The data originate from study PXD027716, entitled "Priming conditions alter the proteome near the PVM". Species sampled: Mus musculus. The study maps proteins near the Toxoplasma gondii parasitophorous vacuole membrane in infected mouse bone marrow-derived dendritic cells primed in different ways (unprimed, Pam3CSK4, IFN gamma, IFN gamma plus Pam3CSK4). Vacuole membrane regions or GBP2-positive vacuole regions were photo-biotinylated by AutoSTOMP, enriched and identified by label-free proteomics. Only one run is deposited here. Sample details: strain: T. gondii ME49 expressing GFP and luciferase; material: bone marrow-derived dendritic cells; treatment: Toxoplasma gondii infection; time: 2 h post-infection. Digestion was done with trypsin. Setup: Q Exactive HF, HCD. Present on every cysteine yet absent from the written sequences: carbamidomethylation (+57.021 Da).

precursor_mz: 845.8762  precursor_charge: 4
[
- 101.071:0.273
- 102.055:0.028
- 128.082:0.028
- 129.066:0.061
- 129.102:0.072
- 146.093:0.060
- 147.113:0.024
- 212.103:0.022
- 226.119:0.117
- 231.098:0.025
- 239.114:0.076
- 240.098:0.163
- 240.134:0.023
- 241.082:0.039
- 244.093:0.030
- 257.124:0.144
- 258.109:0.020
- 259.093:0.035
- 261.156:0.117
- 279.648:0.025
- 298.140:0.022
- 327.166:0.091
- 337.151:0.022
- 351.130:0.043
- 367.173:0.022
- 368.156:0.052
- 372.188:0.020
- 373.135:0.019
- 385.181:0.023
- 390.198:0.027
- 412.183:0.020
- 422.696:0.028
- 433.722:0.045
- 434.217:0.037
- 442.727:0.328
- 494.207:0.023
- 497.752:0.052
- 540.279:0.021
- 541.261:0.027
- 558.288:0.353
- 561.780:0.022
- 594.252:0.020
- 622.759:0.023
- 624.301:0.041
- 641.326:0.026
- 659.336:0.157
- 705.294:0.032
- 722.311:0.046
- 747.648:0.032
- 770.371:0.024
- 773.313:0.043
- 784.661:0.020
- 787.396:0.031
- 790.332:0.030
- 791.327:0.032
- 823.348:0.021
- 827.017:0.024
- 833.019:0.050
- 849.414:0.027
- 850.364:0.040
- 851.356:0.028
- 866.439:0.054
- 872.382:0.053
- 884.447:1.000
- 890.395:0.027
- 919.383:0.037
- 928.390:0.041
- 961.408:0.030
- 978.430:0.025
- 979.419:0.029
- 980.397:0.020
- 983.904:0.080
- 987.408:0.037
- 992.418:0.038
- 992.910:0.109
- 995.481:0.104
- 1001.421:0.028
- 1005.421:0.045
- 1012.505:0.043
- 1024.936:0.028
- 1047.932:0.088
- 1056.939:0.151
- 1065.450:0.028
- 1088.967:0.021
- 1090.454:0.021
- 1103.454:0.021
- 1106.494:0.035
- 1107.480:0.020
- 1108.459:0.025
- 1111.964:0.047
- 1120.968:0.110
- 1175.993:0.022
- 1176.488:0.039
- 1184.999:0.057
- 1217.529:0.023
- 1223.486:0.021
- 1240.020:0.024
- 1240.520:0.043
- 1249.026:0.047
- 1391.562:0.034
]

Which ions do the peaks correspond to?
- 147.113: y1
- 261.156: y2
- 390.198: y3
- 558.288: y5
- 279.648: y5++
- 659.336: y6
- 787.396: y7
- 884.447: y8
- 442.727: y8++
- 1012.505: y9
- 259.093: b2
- 791.327: b6
- 890.395: b7
- 1005.421: b8
- 1391.562: b11
- 928.390: b15++
- 992.910: b16++
- 1056.939: b17++
- 1120.968: b18++
- 747.648: b18+++
- 1184.999: b19++
- 790.332: b19+++
- 1249.026: b20++
- 833.019: b20+++
- 129.102: y1-H2O
- 372.188: y3-H2O
- 540.279: y5-H2O
- 541.261: y5-NH3
- 641.326: y6-H2O
- 770.371: y7-NH3
- 866.439: y8-H2O
- 433.722: y8-H2O++
- 434.217: y8-NH3++
- 497.752: y9-H2O++
- 561.780: y10-H2O++
- 241.082: b2-H2O
- 773.313: b6-H2O
- 872.382: b7-H2O
- 987.408: b8-H2O
- 494.207: b8-H2O++
- 622.759: b10-H2O++
- 919.383: b15-H2O++
- 983.904: b16-H2O++
- 1047.932: b17-H2O++
- 1111.964: b18-H2O++
- 1175.993: b19-H2O++
- 1176.488: b19-NH3++
- 1240.020: b20-H2O++
- 1240.520: b20-NH3++
- 102.055: a1
- 231.098: a2
- 226.119: QP internal
- 239.114: HT internal
- 240.098: QE-H2O internal
- 244.093: DQ internal
- 257.124: QQ internal
- 258.109: QE internal
- 298.140: PAE internal
- 327.166: PQT internal
- 368.156: HTE internal
- 373.135: DQE internal
- 385.181: QQQ internal
- 412.183: PAEN internal
- 594.252: PHTEE internal
- 624.301: PQTPAE internal
- 722.311: PHTEEQ internal
- 101.071: Q immonium

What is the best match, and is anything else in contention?
EEEKM[+15.9949]QVDQEEPHTEEQQQQPQTPAENK - 99%

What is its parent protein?
Heat shock 70 kDa protein 4 (Hspa4, Q61316), residues 518 to 545.

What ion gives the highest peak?
You are looking at y8 at m/z 884.447, which corresponds to the last 8 residues (PQTPAENK), charge 1+.

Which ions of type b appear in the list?
b2, b6, b7, b8, b11, b15, b16, b17, b18, b19 and b20.